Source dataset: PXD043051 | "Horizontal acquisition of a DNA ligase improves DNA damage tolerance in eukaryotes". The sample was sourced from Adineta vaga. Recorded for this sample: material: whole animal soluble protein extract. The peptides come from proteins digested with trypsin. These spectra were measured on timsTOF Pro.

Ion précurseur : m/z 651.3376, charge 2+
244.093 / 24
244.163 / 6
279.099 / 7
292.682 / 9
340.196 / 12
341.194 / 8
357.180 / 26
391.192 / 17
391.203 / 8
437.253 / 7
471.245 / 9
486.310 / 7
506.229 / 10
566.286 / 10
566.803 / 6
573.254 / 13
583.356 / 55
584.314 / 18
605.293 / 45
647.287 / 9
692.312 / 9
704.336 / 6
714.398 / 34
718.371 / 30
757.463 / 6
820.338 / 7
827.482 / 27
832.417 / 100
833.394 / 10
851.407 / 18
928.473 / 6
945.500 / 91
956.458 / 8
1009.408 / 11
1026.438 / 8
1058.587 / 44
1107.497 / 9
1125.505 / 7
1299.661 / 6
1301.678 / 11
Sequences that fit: {"DQIINIVDSER": "very strong, 99%"}
Formula: C54H92N16O21 | Calculated monoisotopic mass: 1300.6623 Da | Matched intensity: 57% | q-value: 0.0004 | Observed mass: 1300.661 Da | Residues the ladder does not order: D1-Q2, S9-R11
Ion assignments: 244.093 = b(2) | 357.180 = b(3) | 391.192 = y(3) | 506.229 = y(4) | 566.286 = b(5)-H2O | 584.314 = b(5) | 605.293 = y(5) | 718.371 = y(6) | 832.417 = y(7) | 928.473 = y(8)-NH3 | 945.500 = y(8) | 1058.587 = y(9) | 1301.678 = precursor
Probable second peptide in the scan: WFQQTYDGVIMPGGKPK (3+), giving 583.356 = y(6) | 714.398 = y(7) | 827.482 = y(8) | 1026.438 = b(8) | 1125.505 = b(9)